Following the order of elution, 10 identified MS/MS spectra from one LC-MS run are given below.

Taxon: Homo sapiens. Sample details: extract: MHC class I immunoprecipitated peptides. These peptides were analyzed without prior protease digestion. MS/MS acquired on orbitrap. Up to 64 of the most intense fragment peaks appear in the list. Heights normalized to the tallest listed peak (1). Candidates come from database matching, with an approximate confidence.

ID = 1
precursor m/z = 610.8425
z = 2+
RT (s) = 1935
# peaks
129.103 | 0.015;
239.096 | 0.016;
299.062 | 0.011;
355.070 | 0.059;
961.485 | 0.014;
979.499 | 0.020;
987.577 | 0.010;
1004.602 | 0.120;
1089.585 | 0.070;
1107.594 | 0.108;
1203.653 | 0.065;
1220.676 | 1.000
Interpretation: SEFREGVRKI
Probability correct: 90%
PTMs: none
Fragment assignments:
1220.676 → parent
1004.602 → y8
1089.585 → b9
961.485 → b8
987.577 → y8-NH3

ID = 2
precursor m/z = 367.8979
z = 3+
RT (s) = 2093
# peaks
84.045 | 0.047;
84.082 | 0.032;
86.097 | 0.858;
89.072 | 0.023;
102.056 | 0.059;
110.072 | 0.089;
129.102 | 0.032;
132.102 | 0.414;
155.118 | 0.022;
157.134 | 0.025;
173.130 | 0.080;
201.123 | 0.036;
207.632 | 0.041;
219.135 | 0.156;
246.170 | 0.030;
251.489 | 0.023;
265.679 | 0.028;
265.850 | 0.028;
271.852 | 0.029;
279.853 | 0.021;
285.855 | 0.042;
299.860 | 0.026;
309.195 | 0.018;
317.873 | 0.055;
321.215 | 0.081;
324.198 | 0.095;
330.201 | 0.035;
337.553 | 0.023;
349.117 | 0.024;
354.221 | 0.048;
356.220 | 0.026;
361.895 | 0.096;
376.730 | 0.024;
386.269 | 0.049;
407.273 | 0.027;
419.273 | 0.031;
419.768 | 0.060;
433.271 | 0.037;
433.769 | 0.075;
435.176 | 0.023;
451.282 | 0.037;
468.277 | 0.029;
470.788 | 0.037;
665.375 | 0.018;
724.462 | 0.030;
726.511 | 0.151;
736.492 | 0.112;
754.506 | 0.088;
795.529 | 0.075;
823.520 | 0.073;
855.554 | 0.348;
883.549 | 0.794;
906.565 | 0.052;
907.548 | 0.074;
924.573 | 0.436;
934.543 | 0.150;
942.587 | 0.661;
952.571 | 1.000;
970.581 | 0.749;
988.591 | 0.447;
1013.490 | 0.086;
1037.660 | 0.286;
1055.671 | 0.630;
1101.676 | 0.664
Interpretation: RTRVKLESL
Probability correct: 98%
PTMs: none
Fragment assignments:
952.571 → b8-H2O
86.097 → imm(L/I)
883.549 → b7
970.581 → b8
1101.676 → parent
942.587 → a8
132.102 → y1
855.554 → a7
219.135 → y2
726.511 → a6
736.492 → b6-H2O
361.895 → parent-H2O+++
754.506 → b6
321.215 → b5++
433.769 → b7-NH3++
102.056 → imm(E)
84.045 → imm(E-H2O)
207.632 → b3++
433.271 → b7-H2O++
201.123 → y2-H2O
84.082 → imm(K-NH3)

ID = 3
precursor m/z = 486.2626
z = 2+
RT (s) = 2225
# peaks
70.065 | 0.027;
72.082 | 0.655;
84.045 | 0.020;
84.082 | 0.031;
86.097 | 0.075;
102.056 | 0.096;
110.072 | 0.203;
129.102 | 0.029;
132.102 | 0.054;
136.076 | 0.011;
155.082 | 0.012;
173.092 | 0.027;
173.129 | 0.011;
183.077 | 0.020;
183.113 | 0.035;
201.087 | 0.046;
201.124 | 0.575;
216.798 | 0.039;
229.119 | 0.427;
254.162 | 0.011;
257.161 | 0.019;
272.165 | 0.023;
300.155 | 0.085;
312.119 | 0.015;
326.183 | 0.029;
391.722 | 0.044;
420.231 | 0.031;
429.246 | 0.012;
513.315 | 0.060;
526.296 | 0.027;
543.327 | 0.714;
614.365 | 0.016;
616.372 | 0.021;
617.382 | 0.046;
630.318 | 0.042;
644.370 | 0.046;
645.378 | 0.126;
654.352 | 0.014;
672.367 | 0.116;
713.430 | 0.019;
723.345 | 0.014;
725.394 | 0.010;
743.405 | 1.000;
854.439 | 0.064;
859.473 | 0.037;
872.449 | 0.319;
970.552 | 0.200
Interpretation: VEAEPRGTI
Probability correct: 99%
PTMs: none
Fragment assignments:
743.405 → y7
543.327 → y5
72.082 → imm(V)
201.124 → a2
229.119 → b2
872.449 → y8
672.367 → y6
102.056 → imm(E)
300.155 → b3
86.097 → imm(L/I)
854.439 → y8-H2O
132.102 → y1
201.087 → internal-EA
173.092 → internal-EA-CO
526.296 → y5-NH3
70.065 → imm(P)
272.165 → y5++
183.077 → internal-EA-H2O
84.045 → imm(E-H2O)
654.352 → y6-H2O
429.246 → y4-NH3
254.162 → internal-PR
725.394 → y7-H2O

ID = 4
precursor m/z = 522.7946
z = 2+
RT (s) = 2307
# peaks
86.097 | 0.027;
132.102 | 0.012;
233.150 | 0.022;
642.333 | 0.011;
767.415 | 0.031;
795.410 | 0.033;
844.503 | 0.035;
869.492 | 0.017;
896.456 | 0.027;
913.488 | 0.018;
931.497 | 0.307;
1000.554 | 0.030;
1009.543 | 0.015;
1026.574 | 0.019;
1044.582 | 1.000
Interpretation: AERERGITI
Probability correct: 90%
PTMs: none
Fragment assignments:
1044.582 → parent
844.503 → y7
795.410 → b7-NH3
86.097 → imm(L/I)
896.456 → b8-NH3
233.150 → y2
913.488 → b8
132.102 → y1
642.333 → b5

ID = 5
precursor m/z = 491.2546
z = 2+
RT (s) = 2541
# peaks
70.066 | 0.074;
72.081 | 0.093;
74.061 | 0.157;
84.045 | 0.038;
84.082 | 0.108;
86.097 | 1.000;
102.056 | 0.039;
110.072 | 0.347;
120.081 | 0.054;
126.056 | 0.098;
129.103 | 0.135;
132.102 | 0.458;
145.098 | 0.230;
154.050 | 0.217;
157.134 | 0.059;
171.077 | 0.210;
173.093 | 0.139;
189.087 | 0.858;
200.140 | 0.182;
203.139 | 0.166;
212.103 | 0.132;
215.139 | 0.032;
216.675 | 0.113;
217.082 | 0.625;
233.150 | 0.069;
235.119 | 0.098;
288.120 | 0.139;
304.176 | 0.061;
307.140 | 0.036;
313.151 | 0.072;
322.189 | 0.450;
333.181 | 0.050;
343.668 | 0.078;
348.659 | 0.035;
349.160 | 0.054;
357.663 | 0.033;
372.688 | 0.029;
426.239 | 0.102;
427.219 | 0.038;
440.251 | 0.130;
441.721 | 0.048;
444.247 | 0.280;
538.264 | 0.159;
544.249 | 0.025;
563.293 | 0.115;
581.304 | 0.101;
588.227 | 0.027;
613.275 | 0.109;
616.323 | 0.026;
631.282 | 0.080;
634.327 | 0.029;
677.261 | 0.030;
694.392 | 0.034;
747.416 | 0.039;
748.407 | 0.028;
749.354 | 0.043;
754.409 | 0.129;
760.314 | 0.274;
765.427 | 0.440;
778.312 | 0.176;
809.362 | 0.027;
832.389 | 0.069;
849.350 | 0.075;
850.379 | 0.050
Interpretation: SEAIHPNTI
Probability correct: 99%
PTMs: none
Fragment assignments:
86.097 → imm(L/I)
189.087 → a2
217.082 → b2
132.102 → y1
322.189 → internal-AIH
765.427 → y7
110.072 → imm(H)
444.247 → y4
538.264 → b5
74.061 → imm(T)
288.120 → b3
212.103 → internal-PN
563.293 → y5-H2O
426.239 → y4-H2O
581.304 → y5
235.119 → internal-HP
70.066 → imm(P)
313.151 → internal-PNT
233.150 → y2
832.389 → b8-H2O
749.354 → b7
747.416 → y7-H2O
102.056 → imm(E)
427.219 → y4-NH3
84.045 → imm(E-H2O)
694.392 → y6
215.139 → y2-H2O
748.407 → y7-NH3

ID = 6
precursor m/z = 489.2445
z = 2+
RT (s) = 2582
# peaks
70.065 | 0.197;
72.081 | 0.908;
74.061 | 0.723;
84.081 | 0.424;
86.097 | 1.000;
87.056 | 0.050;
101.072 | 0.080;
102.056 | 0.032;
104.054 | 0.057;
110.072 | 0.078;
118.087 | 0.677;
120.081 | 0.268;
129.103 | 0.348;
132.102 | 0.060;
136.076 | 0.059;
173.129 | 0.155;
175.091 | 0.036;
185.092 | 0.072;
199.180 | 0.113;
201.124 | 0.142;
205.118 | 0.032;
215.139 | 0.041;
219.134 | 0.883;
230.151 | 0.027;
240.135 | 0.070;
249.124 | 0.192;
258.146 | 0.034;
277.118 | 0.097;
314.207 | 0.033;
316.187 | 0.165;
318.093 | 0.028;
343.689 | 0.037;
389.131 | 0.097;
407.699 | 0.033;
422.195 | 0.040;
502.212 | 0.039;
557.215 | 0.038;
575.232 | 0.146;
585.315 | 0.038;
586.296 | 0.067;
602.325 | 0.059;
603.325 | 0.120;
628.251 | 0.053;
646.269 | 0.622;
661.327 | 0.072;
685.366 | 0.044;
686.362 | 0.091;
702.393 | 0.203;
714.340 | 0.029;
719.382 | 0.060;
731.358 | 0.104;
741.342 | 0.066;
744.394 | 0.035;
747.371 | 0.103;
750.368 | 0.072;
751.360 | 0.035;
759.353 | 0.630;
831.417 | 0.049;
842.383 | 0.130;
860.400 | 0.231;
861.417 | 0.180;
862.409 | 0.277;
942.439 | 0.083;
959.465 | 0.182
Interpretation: KESDDALTV
Probability correct: 99%
PTMs: none
Fragment assignments:
86.097 → imm(L/I)
72.081 → imm(V)
219.134 → y2
74.061 → imm(T)
118.087 → y1
759.353 → b7
646.269 → b6
84.081 → imm(K-NH3)
860.400 → b8
575.232 → b5
201.124 → y2-H2O
842.383 → b8-H2O
731.358 → a7
389.131 → internal-SDDA
240.135 → b2-H2O
741.342 → b7-H2O
215.139 → internal-LT
422.195 → b8-NH3++
258.146 → b2
314.207 → y3-H2O
102.056 → imm(E)
318.093 → internal-SDD
230.151 → a2

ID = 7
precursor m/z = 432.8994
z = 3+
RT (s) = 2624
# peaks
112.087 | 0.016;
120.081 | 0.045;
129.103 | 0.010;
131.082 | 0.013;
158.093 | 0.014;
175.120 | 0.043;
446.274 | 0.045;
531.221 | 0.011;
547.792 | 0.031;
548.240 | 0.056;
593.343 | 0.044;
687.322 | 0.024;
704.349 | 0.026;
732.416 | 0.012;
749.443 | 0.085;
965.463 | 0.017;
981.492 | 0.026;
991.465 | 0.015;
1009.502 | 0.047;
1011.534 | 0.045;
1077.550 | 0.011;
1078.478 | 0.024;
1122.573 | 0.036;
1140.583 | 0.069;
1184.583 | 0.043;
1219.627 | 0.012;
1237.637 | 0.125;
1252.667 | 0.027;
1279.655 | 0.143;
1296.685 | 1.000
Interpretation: REFDRFGTIR
Probability correct: 99%
PTMs: none
Fragment assignments:
1296.685 → parent
749.443 → y6
1140.583 → y9
446.274 → y4
120.081 → imm(F)
1011.534 → y8
593.343 → y5
175.120 → y1
1122.573 → b9
704.349 → b5
687.322 → b5-NH3
112.087 → imm(R-NH3)
158.093 → y1-NH3
732.416 → y6-NH3
531.221 → b4-NH3

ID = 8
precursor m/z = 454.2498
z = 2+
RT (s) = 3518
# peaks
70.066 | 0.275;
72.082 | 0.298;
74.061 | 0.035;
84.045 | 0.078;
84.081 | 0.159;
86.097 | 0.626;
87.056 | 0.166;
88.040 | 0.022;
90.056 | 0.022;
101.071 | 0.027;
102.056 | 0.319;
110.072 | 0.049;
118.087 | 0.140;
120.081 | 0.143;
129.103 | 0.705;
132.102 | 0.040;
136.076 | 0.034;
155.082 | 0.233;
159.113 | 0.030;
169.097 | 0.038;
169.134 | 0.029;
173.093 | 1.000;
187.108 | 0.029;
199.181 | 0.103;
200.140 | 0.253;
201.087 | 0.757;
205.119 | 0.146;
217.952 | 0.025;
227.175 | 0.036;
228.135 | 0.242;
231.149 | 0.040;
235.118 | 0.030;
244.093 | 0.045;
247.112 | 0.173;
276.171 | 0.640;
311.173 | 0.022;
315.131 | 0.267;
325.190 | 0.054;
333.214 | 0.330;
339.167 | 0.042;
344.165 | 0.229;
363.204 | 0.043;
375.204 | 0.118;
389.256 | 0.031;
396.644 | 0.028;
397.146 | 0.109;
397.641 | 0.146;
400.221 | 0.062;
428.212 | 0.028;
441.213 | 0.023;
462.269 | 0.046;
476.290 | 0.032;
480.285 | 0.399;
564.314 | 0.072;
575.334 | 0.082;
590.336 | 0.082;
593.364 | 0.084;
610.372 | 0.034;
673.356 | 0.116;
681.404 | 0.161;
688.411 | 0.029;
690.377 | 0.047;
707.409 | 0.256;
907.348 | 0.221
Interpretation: AENIFKSV
Probability correct: 99%
PTMs: none
Fragment assignments:
173.093 → a2
201.087 → b2
276.171 → internal-FK
86.097 → imm(L/I)
480.285 → y4
333.214 → y3
102.056 → imm(E)
72.082 → imm(V)
315.131 → b3
707.409 → y6
200.140 → internal-NI-CO
228.135 → internal-NI
87.056 → imm(N)
84.081 → imm(K-NH3)
205.119 → y2
120.081 → imm(F)
118.087 → y1
375.204 → internal-NIF
593.364 → y5
84.045 → imm(E-H2O)
400.221 → a4
690.377 → y6-NH3
462.269 → y4-H2O
244.093 → internal-EN
363.204 → internal-FKS
476.290 → internal-IFKS
389.256 → internal-IFK
187.108 → y2-H2O
428.212 → b4

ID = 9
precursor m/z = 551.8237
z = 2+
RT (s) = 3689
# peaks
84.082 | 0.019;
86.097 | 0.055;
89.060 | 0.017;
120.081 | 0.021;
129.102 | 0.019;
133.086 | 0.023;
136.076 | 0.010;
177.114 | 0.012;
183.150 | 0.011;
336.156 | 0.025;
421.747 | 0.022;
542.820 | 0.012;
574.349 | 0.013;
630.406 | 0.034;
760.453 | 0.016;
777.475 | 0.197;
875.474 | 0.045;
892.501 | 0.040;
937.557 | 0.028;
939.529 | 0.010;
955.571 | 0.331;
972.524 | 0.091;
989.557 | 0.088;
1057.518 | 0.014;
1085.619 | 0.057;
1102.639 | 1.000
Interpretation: LPDSVLRRF
Probability correct: 99%
PTMs: none
Fragment assignments:
1102.639 → parent
777.475 → y6
972.524 → y8-NH3
989.557 → y8
86.097 → imm(L/I)
875.474 → y7-NH3
892.501 → y7
937.557 → b8
120.081 → imm(F)
760.453 → y6-NH3
574.349 → y4-NH3
542.820 → parent-H2O++
183.150 → a2

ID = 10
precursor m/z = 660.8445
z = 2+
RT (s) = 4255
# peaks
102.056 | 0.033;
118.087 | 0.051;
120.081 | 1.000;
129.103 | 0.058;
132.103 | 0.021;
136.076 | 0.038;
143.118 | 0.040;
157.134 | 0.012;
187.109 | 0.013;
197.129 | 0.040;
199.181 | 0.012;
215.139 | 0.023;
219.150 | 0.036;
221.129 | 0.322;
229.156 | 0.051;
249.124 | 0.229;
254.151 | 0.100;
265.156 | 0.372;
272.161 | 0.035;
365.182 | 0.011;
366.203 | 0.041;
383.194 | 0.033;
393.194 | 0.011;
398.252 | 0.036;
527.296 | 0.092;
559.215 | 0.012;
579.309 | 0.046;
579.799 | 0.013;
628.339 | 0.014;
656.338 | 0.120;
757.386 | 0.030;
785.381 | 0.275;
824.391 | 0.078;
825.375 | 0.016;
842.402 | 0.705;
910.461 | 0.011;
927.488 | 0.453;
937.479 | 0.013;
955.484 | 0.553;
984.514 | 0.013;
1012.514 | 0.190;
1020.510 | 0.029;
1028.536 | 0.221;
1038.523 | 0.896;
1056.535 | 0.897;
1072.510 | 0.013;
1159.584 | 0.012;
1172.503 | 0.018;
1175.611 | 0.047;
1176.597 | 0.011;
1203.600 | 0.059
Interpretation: RQLEEEGITFV
Probability correct: 99%
PTMs: none
Fragment assignments:
120.081 → imm(F)
1056.535 → b9
1038.523 → b9-H2O
842.402 → b7
955.484 → b8
927.488 → a8
265.156 → y2
221.129 → internal-TF-CO
785.381 → b6
249.124 → internal-TF
1028.536 → a9
656.338 → b5
254.151 → internal-GIT-H2O
527.296 → b4
824.391 → b7-H2O
1203.600 → b10
118.087 → y1
1175.611 → a10
366.203 → y3
197.129 → internal-IT-H2O
398.252 → b3
272.161 → internal-GIT
102.056 → imm(E)
757.386 → a6
215.139 → internal-IT
825.375 → b7-NH3
628.339 → a5
937.479 → b8-H2O
393.194 → b6++